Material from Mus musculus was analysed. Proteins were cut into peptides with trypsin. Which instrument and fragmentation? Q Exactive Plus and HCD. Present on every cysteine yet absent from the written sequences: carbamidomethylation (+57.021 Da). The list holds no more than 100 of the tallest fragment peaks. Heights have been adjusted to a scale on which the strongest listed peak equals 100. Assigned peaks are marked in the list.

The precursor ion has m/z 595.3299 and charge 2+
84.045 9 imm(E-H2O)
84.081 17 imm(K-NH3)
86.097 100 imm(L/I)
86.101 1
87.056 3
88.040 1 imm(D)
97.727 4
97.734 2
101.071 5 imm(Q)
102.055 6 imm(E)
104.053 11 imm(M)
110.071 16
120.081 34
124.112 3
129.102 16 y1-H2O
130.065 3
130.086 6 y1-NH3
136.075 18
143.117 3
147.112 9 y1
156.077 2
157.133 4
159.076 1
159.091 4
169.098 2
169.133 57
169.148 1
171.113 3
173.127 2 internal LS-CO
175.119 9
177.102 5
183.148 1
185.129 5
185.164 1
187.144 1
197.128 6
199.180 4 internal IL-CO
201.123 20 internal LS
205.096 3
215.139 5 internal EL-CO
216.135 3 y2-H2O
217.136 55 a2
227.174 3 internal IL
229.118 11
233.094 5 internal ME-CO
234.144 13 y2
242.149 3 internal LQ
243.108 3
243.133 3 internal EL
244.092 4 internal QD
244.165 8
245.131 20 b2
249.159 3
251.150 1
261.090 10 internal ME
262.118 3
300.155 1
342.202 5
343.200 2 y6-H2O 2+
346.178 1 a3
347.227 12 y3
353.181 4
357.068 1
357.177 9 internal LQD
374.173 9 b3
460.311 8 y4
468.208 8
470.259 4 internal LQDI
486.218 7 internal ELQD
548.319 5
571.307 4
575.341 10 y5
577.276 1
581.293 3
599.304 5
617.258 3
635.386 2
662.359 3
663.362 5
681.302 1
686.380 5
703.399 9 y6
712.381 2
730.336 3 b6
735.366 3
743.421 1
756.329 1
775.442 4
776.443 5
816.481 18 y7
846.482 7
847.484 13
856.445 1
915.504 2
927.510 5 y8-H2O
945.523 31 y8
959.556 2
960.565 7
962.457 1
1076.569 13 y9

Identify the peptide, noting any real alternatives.
IMELQDILSK
Conf.: confident, 99%
Probable second peptide in the scan: DIIALNPLYR/2 at m/z 594.34, with 175.119 -> y1; 229.118 -> b2; 342.202 -> b3; 548.319 -> y4; 662.359 -> y5; 775.442 -> y6; 846.482 -> y7